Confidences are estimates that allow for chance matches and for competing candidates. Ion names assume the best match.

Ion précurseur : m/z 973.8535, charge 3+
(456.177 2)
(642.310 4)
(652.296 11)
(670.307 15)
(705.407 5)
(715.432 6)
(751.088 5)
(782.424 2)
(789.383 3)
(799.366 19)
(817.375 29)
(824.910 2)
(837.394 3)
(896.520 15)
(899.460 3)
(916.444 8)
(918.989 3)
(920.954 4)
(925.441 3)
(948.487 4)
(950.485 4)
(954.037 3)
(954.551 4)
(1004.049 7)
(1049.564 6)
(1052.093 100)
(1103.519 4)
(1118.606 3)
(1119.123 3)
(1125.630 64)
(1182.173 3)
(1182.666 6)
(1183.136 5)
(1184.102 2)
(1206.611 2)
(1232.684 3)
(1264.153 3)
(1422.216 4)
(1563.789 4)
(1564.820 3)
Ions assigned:
705.407  y12^2
896.520  y16^2
954.037  y17^2
1052.093  y19^2
1125.630  y20^2
1182.173  y21^2
1232.684  y22^2
456.177  b3
670.307  b5
817.375  b6
652.296  b5-H2O
799.366  b6-H2O
642.310  a5
789.383  a6
1182.666  y21^2 isotope
Ranked matches:
#1 YYETLFPVDPATLPPVLSEIRETLR, probability 90%
Modified residues: none; Chemical formula: C136H211N31O40; Theoretical neutral mass: 2918.5430 Da; Intensity explained: 75%; Backbone bonds with an ion: 7 of 24; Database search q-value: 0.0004; Precursor neutral mass: 2918.539 Da

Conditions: Conditions of this sample: organism: acid mine drainage microbial community; material: biofilm; time: time point 0; setting: laboratory bioreactor, 40 °C, aerobic. Proteolysis: trypsin. The measurements used LTQ Orbitrap Velos as the mass spectrometer and CID for fragmentation.